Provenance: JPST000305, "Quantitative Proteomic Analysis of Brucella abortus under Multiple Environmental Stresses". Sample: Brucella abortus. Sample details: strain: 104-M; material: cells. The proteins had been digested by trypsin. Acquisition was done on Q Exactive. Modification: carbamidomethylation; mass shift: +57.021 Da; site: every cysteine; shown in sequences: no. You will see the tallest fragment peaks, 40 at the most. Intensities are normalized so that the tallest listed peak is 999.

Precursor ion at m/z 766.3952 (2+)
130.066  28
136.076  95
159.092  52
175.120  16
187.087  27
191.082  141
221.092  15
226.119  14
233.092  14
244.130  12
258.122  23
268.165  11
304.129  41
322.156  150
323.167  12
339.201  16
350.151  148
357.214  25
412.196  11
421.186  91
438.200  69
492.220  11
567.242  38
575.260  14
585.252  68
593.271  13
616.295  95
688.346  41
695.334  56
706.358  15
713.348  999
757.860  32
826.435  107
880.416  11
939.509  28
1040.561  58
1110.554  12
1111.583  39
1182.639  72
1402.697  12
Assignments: y5 = 616.295, y6 = 713.348, y7 = 826.435, y8 = 939.509, y9 = 1040.561, y10 = 1111.583, y11 = 1182.639, b2 = 350.151, b3 = 421.186, b4 = 492.220, b5 = 593.271, b6 = 706.358, y6-H2O = 695.334, b5-H2O = 575.260, b6-H2O = 688.346, a2 = 322.156, int PQ = 226.119, int AAT = 244.130, int WA = 258.122, int AATL = 357.214, int PPQD = 438.200, int PPQDE = 567.242, imm Y = 136.076, imm W = 159.092
Putative IDs: {"YWAATLIPPQDEK": "high"}
PTMs: none; Chemical formula: C72H106N16O21; Monoisotopic mass: 1530.7718 Da; Precursor mass error: +2.6 ppm; Explained intensity: 83%; Bond coverage: 7 of 12; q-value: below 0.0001; Protein: Membrane protein insertase YidC (yidC, Q576U0); Measured neutral mass: 1530.776 Da